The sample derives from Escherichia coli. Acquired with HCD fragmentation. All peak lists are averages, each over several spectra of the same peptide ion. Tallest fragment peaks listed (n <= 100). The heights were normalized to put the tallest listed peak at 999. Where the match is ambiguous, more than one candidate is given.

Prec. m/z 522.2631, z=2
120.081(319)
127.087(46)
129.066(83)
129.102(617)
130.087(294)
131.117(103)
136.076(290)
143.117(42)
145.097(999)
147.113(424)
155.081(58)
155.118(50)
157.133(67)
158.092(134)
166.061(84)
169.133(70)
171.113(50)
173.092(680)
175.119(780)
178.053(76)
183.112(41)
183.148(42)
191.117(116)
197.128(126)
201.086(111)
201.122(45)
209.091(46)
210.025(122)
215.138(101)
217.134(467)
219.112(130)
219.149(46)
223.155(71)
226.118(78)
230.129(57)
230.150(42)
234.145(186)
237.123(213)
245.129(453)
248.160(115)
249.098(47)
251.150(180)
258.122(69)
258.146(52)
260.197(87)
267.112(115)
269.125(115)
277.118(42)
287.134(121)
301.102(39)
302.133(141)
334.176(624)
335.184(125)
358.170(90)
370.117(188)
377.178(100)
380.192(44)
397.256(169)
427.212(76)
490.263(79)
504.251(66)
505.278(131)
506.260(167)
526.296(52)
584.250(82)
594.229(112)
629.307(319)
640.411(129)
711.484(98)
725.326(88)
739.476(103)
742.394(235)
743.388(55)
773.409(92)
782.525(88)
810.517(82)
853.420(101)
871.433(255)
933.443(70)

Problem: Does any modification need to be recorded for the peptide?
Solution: No modifications to list.

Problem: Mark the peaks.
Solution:
129.10  y1-H2O
130.09  y1-NH3
145.10  a2
147.11  y1
155.08  b2-H2O
173.09  b2
260.20  y2
302.13  b3
370.12  internal CEH
380.19  internal EHL
397.26  y3
427.21  y7-H2O^2
526.30  y4
629.31  y5
742.39  y6
743.39  y6 13C
853.42  y7-H2O
871.43  y7

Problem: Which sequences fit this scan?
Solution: TAEICEHLK
Confidence in the match: 0.99

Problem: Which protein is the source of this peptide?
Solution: Glycerol kinase (glpK, P0A6F3), residues 109 to 117.